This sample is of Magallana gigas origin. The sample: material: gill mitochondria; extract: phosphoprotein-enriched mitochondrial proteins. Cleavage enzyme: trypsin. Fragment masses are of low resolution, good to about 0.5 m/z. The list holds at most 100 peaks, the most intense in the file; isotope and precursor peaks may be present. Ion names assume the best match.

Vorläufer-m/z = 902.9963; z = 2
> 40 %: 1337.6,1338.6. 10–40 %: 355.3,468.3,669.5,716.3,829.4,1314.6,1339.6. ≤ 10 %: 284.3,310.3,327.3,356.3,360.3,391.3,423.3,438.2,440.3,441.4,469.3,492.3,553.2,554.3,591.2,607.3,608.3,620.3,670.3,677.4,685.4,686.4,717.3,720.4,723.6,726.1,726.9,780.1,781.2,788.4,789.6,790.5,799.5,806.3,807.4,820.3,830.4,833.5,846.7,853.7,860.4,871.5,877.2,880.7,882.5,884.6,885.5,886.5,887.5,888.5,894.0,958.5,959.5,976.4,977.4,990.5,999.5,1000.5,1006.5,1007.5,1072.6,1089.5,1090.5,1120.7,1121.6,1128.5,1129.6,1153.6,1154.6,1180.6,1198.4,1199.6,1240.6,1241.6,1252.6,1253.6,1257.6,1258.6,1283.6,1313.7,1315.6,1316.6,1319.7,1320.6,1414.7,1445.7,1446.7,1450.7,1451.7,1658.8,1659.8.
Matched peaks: 492.3 (y4) | 820.3 (y7 +SLQ) | 1006.5 (y9 +GE) | 1153.6 (y10 +F) | 1240.6 (y11 +S) | 1337.6 (y12 +P) | 669.5 (y12^2) | 1450.7 (y13 +I) | 726.1 (y13^2) | 846.7 (y16^2 +IGA) | 355.3 (b4) | 468.3 (b5 +I) | 799.5 (b8 +PSF) | 1313.7 (b13) | 1414.7 (b14 +T) | 716.3 (y6-NH3) | 1319.7 (y12-H2O) | 327.3 (a4) | 440.3 (a5) | 894.0 (prec-H2O^2) | 356.3 (b4 isotope) | 469.3 (b5 isotope) | 717.3 (y6-NH3 isotope) | 1007.5 (y9 isotope) | 1154.6 (y10 isotope) | 1241.6 (y11 isotope) | 1338.6 (y12 isotope) | 1451.7 (y13 isotope)
Candidates, best first:
1. LIGAIPSFGESLQTPFK [99%]
Chemical formula: C85H133N19O24
Calculated mass: 1803.9771 Da
Precursor mass error: +0.5 ppm
Intensity explained: 54%
Backbone bonds with an ion: 9 of 16
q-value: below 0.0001
Order not fixed by the main ion series: I2-A4, G9-E10, S11-Q13, P15-K17